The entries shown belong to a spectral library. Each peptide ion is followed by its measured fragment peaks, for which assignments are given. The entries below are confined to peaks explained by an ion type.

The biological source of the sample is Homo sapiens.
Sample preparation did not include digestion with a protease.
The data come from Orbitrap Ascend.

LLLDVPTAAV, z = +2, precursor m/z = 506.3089
118.086: 34 "y(1)"
171.113: 8 "y(2)-18"
181.097: 16 "int(PT-18)"
189.124: 58 "y(2)"
199.108: 11 "int(PT)"
199.181: 100 "a(2)"
227.175: 50 "b(2)"
252.135: 21 "int(PTA-18)"
270.145: 23 "int(PTA)"
328.187: 30 "int(LDV)"
341.182: 48 "int(PTAA)"
440.247: 11 "y(5)-18"
441.272: 50 "int(LLDV)"
455.288: 28 "b(4)"
458.261: 100 "y(5)"
526.360: 20 "a(5)"
554.355: 69 "b(5)"
734.446: 81 "b(7)-18"
752.459: 20 "b(7)"
805.482: 66 "b(8)-18"
823.492: 52 "b(8)"
894.533: 24 "b(9)"
How sure: near certain, 99%

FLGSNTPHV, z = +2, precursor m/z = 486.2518
120.081: 66 "Imm-F"
233.165: 65 "a(2)"
235.119: 13 "int(PH)"
255.146: 8 "y(2)"
261.160: 6 "b(2)"
318.184: 4 "b(3)"
352.198: 33 "y(3)"
412.719: 3 "y(8)^2"
453.248: 4 "y(4)"
567.290: 4 "y(5)"
654.321: 5 "y(6)"
693.331: 22 "y(7)-18"
711.342: 100 "y(7)"
824.426: 14 "y(8)"
How sure: near certain, 99%

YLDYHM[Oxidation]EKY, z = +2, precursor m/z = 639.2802
136.076: 100 "Imm-Y"
182.082: 15 "y(1)"
249.160: 84 "a(2)"
277.155: 12 "b(2)"
310.176: 6 "y(2)"
392.183: 14 "b(3)"
405.182: 7 "int(M[Oxidation]EK)"
416.158: 13 "int(DYH)"
501.206: 8 "y(7)^2"
525.749: 10 "y(8)-64^2"
548.745: 10 "b(8)^2"
557.749: 14 "y(8)^2"
586.255: 13 "y(4)"
607.282: 25 "precursor-64^2"
630.273: 10 "precursor-18^2"
659.315: 9 "y(5)-64"
692.304: 7 "b(5)"
705.303: 7 "y(5)-18"
723.315: 13 "y(5)"
886.382: 19 "y(6)"
937.412: 18 "y(7)-64"
968.380: 9 "b(7)"
1001.404: 87 "y(7)"
1114.494: 9 "y(8)"
How sure: near certain, 99%

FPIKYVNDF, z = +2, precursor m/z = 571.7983
120.081: 100 "Imm-F"
136.076: 15 "Imm-Y"
166.087: 28 "y(1)"
217.134: 10 "a(2)"
245.129: 8 "b(2)"
281.114: 17 "y(2)"
489.749: 14 "y(8)-17^2"
563.284: 7 "precursor-17^2"
785.385: 21 "y(6)"
898.468: 30 "y(7)"
995.524: 88 "y(8)"
How sure: near certain, 99%